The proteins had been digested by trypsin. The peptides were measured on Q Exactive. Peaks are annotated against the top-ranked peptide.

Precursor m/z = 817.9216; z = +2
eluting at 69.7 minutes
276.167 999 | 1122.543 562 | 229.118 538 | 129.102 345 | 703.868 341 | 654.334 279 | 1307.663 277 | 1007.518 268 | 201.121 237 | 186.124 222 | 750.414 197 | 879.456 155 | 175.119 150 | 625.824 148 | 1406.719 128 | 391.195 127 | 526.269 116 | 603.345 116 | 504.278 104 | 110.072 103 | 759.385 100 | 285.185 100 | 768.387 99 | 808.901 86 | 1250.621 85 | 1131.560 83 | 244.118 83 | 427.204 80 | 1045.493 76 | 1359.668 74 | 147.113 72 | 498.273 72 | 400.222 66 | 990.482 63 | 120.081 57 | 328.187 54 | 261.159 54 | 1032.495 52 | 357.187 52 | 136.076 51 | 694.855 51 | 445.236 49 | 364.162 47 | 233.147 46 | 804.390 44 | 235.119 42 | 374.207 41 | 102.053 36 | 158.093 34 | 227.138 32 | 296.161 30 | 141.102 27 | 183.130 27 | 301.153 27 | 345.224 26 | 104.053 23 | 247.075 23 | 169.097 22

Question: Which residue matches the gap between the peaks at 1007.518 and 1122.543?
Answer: The step is 115.025; aspartate (D) has residue mass 115.027 and matches it.

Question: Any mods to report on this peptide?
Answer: No, nothing to report.

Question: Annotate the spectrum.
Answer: 175.12 (y1 +R), 276.17 (y2 +T), 391.20 (y3 +D), 504.28 (y4 +I), 603.35 (y5 +V), 750.41 (y6 +F), 879.46 (y7 +E), 1007.52 (y8 +Q), 1122.54 (y9 +D), 625.82 (y10(2+) +K), 1307.66 (y11 +G), 654.33 (y11(2+)), 1406.72 (y12 +V), 703.87 (y12(2+)), 768.39 (y13(2+) +E), 229.12 (b2 +VE), 328.19 (b3 +V), 1032.50 (b9), 1131.56 (b10 +V), 1359.67 (b12 +ID), 158.09 (y1-NH3), 990.48 (y8-NH3), 694.86 (y12-H2O(2+)), 759.39 (y13-H2O(2+)), 201.12 (a2), 186.12 (internal GK), 301.15 (internal GKD), 400.22 (internal VGKD), 120.08 (immonium F)

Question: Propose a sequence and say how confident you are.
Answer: VEVGKDQEFVIDTR
Assignment confidence: confident, 99%

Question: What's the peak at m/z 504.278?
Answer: The ion at m/z 504.278 is y4, corresponding to the last 4 residues (IDTR), charge 1+.